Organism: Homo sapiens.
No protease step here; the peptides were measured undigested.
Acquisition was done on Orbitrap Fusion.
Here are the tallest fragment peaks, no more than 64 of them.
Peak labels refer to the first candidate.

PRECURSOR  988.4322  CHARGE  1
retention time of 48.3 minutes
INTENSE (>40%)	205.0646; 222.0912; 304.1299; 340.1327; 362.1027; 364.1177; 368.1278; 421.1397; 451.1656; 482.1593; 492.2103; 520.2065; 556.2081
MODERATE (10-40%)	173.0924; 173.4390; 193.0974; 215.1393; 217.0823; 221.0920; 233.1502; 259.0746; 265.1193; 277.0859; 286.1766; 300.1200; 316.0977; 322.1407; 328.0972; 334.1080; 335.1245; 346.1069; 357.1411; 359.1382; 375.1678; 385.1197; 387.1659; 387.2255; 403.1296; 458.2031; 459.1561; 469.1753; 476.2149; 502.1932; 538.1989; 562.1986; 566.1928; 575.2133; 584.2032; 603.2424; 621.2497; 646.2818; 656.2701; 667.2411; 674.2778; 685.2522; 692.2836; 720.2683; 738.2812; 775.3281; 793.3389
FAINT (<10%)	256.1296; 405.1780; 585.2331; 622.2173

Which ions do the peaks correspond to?
556.2081: a5; 421.1397: b4; 520.2065: b5-CH4SO; 364.1177: b3; 403.1296: b4-H2O; 621.2497: b6-CH4SO; 566.1928: b5-H2O; 667.2411: b6-H2O; 217.0823: b2; 387.2255: y4-H2O; 738.2812: b7-H2O; 584.2032: b5; 233.1502: y2; 215.1393: y2-H2O; 300.1200: b3-CH4SO; 685.2522: b6; 286.1766: y3-H2O; 357.1411: b4-CH4SO; 793.3389: b8-CH4SO

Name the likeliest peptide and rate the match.
SEM[Oxidation]GYTATL
Confidence in the match: 99%